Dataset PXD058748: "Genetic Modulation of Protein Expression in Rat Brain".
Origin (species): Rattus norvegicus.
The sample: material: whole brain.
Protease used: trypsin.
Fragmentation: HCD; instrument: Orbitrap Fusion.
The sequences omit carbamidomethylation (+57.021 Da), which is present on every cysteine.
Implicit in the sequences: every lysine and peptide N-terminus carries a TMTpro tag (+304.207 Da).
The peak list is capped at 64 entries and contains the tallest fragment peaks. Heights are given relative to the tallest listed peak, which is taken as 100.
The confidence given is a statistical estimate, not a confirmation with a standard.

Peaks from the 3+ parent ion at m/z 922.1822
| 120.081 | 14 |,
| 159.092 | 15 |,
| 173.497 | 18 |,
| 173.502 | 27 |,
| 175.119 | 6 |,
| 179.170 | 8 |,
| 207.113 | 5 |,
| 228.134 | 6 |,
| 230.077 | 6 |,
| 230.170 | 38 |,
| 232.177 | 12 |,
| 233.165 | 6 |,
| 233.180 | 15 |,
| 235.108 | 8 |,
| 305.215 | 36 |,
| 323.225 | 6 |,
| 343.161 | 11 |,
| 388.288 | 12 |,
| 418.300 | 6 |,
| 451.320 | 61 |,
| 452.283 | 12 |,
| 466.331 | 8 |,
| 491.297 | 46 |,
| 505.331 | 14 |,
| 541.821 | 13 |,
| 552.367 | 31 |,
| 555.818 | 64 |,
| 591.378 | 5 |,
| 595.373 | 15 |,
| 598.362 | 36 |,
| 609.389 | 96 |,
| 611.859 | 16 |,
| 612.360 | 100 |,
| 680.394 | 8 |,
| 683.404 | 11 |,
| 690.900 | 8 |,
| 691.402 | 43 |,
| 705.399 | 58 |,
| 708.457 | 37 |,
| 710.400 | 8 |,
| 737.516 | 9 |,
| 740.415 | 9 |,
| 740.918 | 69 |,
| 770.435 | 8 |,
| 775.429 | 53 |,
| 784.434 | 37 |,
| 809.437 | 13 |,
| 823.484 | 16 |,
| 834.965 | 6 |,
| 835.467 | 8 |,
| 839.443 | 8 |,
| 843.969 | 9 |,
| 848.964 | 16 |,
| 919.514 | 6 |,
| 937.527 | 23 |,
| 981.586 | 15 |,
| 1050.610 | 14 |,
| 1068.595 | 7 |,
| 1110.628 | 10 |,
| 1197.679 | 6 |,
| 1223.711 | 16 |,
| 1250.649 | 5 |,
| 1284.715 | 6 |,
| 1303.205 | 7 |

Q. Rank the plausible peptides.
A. KEDELWASFLNDVGTK
Confidence: almost certain

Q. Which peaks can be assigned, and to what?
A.
mz,ion
451.320,y1
552.367,y2
609.389,y3
708.457,y4
823.484,y5
937.527,y6
1050.610,y7
1197.679,y8
1284.715,y9
737.516,b1
981.586,b3
491.297,b3++
1110.628,b4
555.818,b4++
1223.711,b5
612.360,b5++
705.399,b6++
740.918,b7++
784.434,b8++
591.378,y3-H2O
919.514,y6-H2O
775.429,b8-H2O++
848.964,b9-H2O++
207.113,internal SF-CO
228.134,internal LN
230.077,internal ND
235.108,internal SF
343.161,internal LND
120.081,imm F
159.092,imm W
305.215,intact tag